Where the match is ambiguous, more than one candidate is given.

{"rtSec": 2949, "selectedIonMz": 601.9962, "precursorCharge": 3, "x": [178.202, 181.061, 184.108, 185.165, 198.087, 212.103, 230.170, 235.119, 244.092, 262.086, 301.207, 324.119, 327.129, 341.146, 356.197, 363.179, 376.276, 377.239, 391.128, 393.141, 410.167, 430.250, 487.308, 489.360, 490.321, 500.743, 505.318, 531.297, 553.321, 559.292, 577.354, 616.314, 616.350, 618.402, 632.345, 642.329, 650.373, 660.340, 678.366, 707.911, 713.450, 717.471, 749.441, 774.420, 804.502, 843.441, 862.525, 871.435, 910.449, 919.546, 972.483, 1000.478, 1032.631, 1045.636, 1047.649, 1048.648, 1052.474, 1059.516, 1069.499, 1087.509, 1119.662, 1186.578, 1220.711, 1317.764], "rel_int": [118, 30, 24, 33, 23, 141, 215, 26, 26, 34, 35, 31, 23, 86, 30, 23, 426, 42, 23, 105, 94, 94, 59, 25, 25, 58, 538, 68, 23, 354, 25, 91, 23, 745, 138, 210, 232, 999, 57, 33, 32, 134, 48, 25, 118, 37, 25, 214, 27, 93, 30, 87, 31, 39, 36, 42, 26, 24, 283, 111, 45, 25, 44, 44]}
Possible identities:
1. (tmt)-AEETPNESVLEK(tmt)	99%
PTMs: a TMT 6/10/11-plex tag on the N-terminus and a TMT 6/10/11-plex tag on K12
Calculated monoisotopic mass: 1802.9668 Da
Precursor mass error: +0.0 ppm
Matched intensity: 75%
Cleavages seen: 10 of 11
Measured neutral mass: 1802.967 Da
Residues the ladder does not order: P5-N6
What each peak is: 184.108 is int PN-CO, 212.103 is int PN, 230.170 is intact tag, 244.092 is int NE, 301.207 is b(1)+, 341.146 is int PNE, 376.276 is y(1)+, 430.250 is b(2)+, 487.308 is y(2)-H2O+, 505.318 is y(2)+, 531.297 is a(3)+, 559.292 is b(3)+, 618.402 is y(3)+, 632.345 is a(4)+, 642.329 is b(4)-H2O+, 660.340 is b(4)+, 717.471 is y(4)+, 804.502 is y(5)+, 843.441 is a(6)+, 871.435 is b(6)+, 972.483 is a(7)+, 1000.478 is b(7)+, 1059.516 is a(8)+, 1069.499 is b(8)-H2O+, 1087.509 is b(8)+, 1186.578 is b(9)+

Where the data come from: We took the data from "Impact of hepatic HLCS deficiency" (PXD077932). The biological source of the sample is Mus musculus. Recorded for this sample: run type: fraction series; material: liver; genotype: Hlcs floxed; time: 24 h fasted; tmt mix: eGFP-injected control and iCre-injected Hlcs liver knockout; fraction: 24. Protein cleavage by trypsin. The measurements used Orbitrap Fusion Lumos as the mass spectrometer and HCD for fragmentation.